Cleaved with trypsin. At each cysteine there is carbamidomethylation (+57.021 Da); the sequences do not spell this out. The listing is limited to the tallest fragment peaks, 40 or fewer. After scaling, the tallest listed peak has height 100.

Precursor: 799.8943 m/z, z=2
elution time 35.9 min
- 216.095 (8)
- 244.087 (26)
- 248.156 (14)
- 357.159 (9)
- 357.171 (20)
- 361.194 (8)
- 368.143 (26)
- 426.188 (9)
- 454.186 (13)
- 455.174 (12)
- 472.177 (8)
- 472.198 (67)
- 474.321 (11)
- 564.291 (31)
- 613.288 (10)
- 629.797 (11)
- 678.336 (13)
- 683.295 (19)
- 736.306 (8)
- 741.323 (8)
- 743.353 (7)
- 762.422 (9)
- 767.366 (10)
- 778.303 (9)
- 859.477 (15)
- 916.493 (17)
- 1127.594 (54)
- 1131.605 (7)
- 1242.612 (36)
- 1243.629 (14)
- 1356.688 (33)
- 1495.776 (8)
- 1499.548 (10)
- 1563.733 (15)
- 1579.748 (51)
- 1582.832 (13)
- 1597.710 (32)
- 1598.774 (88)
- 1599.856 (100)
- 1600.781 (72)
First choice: NELDPNGPCQIITK (0.99)
Modified residues: only the fixed ones; Formula: C67H111N19O24S; Error: -1.9 ppm; Explained intensity: 50%; Bond coverage: 8 of 13; Termini: one end was not made by the enzyme
Fragment assignments: 1598.774 is parent | 472.198 is b4 | 1127.594 is y10 | 1242.612 is y11 | 564.291 is y10++ | 244.087 is b2 | 357.171 is b3 | 683.295 is b6 | 916.493 is y8 | 859.477 is y7 | 248.156 is y2 | 678.336 is y12++ | 454.186 is b4-H2O | 455.174 is b4-NH3 | 474.321 is y4 | 613.288 is y11-NH3++ | 762.422 is y6 | 216.095 is a2